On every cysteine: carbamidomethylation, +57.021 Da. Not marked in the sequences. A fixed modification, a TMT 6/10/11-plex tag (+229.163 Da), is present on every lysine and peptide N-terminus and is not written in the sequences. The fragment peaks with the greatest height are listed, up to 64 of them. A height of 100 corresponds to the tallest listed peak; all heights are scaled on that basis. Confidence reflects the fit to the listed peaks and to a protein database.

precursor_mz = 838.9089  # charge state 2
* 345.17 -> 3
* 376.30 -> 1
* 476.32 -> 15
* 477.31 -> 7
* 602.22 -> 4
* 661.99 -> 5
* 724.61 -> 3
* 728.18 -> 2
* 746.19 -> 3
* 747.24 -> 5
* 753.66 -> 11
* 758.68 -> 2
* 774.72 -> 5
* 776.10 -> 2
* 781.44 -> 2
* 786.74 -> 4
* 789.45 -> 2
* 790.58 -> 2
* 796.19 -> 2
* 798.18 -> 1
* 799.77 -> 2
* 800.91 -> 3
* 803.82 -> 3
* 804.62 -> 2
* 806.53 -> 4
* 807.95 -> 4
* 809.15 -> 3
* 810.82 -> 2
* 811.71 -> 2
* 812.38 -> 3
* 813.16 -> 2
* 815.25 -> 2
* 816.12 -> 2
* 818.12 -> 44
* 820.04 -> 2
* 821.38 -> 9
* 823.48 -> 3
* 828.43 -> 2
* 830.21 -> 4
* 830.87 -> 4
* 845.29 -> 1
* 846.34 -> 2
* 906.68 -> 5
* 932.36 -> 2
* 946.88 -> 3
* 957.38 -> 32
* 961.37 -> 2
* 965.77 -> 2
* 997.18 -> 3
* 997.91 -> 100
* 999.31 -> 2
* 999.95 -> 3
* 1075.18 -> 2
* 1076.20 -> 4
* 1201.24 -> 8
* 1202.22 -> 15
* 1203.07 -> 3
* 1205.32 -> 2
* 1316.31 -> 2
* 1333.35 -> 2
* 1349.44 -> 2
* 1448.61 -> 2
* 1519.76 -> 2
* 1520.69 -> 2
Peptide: DQEGSVGPSDFGPR [0.90]
Molecular formula: C68[13C]4H110N19[15N]O26 | Precursor mass error: +1.7 ppm | Intensity explained: 9% | Source protein: Carbohydrate-responsive element-binding protein (MLXIPL, Q9NP71) | Location: 67-80 | Observed mass: 1675.803 Da
Annotation: 476.32 (y4) | 1201.24 (b10) | 602.22 (b3) | 345.17 (b1) | 746.19 (b5) | 728.18 (b5-18)

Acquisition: The sample material stems from Homo sapiens. Cells and islets lysed, FASP digestion, TMT 11-plex labelling, offline basic pH reversed-phase fractionation into 12 fractions; nanoLC (Accucore C18, 2.5 h gradient) on Orbitrap Fusion with multi-notch SPS-MS3 quantification. Digestion protease: trypsin. Acquisition: CID on Orbitrap Fusion. Fragment m/z values are accurate only to about 0.5.